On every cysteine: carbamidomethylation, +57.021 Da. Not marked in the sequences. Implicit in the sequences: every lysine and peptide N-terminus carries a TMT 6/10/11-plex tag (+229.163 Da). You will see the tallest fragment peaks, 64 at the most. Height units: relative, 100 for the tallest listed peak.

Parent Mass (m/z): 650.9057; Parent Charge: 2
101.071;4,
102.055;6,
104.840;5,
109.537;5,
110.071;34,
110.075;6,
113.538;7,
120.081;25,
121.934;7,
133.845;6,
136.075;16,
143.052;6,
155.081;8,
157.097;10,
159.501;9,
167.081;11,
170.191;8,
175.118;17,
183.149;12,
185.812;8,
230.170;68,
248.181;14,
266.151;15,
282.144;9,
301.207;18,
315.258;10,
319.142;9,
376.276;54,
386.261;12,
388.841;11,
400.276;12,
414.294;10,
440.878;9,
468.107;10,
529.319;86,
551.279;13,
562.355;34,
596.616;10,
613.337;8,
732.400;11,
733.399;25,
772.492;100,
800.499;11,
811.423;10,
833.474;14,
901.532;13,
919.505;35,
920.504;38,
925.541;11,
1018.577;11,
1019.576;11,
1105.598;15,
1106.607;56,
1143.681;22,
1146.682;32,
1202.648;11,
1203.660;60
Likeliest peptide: ALDPLWK (90%)
PTMs: only the fixed ones
Molecular formula: C57[13C]8H103N11[15N]2O14
Precursor error: +0.9 ppm
Intensity explained: 34%
Protein's organism: Felis catus
Measured neutral mass: 1299.797 Da
Order taken from the database: P4-L5
Assigned peaks: 376.276 -> y1; 562.355 -> y2; 772.492 -> y4; 301.207 -> b1; 414.294 -> b2; 529.319 -> b3; 925.541 -> b6; 230.170 -> tag ion

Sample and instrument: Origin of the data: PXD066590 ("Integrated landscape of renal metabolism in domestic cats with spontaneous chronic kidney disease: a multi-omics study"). Material from Felis catus was analysed. Sample conditions: material: kidney medulla. Protease for the digest: trypsin. Source instrument: Orbitrap Fusion Lumos.